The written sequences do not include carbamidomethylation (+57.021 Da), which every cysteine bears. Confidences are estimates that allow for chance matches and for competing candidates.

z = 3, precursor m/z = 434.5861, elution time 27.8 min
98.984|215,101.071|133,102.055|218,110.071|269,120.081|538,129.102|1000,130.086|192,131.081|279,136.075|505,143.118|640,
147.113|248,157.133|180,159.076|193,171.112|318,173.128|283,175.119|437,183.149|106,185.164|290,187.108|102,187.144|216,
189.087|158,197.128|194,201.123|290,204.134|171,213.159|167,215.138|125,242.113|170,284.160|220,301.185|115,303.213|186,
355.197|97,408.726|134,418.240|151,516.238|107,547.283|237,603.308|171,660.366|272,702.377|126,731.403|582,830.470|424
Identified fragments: 147.113 is y1; 303.213 is y2; 418.240 is y3; 547.283 is y4; 660.366 is y5; 731.403 is y6; 830.470 is y7; 171.112 is b2; 129.102 is y1-H2O; 130.086 is y1-NH3; 143.118 is a2; 102.055 is immonium E
First choice: VATSIVAIEDRK, probability 99%
PTMs: none
Formula: C56H100N16O19
Theoretical neutral mass: 1300.7351 Da
Mass error: +1.1 ppm
Matched intensity: 43%
Bond coverage: 8 of 11
Neutral mass: 1300.736 Da

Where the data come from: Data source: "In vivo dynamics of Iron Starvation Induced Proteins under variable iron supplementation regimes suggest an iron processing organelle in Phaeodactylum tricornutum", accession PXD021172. The origin of the sample is Phaeodactylum tricornutum. Sample conditions: material: cells. Digestion of the proteins employed trypsin. Measured on Q Exactive Plus.